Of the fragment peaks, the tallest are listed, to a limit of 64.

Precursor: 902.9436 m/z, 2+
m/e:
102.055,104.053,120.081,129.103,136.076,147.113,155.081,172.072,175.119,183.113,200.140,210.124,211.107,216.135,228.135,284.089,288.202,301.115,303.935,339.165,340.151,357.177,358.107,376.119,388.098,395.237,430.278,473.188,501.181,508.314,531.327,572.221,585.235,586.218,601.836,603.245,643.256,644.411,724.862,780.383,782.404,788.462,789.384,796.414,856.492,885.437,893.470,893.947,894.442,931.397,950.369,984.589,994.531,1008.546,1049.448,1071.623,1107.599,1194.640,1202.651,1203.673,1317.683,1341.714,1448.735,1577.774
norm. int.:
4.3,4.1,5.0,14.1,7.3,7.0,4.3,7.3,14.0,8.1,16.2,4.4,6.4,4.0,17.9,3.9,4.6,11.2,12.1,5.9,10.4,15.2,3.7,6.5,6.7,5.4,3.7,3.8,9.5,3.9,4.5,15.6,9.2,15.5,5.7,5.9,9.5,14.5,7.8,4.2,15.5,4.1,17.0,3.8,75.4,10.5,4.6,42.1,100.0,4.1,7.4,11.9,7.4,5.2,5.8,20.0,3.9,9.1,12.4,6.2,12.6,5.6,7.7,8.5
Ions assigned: 129.103: y1-H2O+ | 301.115: b3+ | 1194.640: y11+ | 994.531: y9+ | 136.076: Imm-Y | 172.072: b2+ | 147.113: y1+ | 1341.714: y12+ | 120.081: Imm-F | 102.055: Imm-E | 284.089: b3-NH3+ | 508.314: y4+ | 1107.599: y10+
Sequence: GNEYFSIDNSGLIFTK
Assignment confidence: confident, 99%
Competing matches: none found
Mods: none; Elemental formula: C82H121N19O27; Monoisotopic mass: 1803.8679 Da; Precursor error: +2.6 ppm; Share of listed intensity explained: 12%; Backbone bonds with an ion: 8 of 15; Source protein: Cadherin-5 (Cdh5, P55284); Residues the ladder does not order: G1-N2, D8-L12, I13-T15

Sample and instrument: The analysed material came from Mus musculus. Sample details: genotype: wild type; health: healthy. The digesting enzyme was trypsin. Acquired on Q Exactive HF-X with HCD.